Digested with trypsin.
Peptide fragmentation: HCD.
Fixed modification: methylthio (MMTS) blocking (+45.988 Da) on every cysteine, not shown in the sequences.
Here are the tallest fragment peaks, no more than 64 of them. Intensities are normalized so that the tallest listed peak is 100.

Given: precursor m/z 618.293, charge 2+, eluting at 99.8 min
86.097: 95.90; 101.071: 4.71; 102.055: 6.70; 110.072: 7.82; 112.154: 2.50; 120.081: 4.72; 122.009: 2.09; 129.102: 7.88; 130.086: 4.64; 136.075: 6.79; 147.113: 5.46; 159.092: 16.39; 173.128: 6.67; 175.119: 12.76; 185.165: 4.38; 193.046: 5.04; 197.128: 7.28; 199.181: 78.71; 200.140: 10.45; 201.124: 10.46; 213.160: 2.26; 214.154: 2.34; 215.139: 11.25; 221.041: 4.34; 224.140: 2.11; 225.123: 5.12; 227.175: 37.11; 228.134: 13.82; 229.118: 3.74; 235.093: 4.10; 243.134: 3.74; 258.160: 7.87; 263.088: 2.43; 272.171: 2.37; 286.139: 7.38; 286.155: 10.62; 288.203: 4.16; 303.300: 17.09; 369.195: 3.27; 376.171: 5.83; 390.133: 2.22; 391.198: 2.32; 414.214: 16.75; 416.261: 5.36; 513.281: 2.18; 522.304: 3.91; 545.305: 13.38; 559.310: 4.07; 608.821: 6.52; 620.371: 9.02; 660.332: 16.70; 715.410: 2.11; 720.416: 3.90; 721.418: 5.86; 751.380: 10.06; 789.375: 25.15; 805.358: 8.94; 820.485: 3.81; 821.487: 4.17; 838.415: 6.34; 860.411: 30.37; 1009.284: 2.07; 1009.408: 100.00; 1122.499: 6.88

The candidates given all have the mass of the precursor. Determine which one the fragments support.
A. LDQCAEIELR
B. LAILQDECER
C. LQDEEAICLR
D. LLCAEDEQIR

Choose D, LLCAEDEQIR. In terms of matched b and y ions, the counts are 4 for A, 2 for B, 3 for C and 11 for D.

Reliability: 99%
Ions assigned:
86.097 → imm L/I
101.071 → imm Q
102.055 → imm E
175.119 → y1
193.046 → CA-28 internal
199.181 → a2
221.041 → CA internal
227.175 → b2
235.093 → LC-28 internal
263.088 → LC internal
288.203 → y2
376.171 → b3
416.261 → y3
545.305 → y4
660.332 → y5
789.375 → y6
860.411 → y7
1009.408 → y8
1122.499 → y9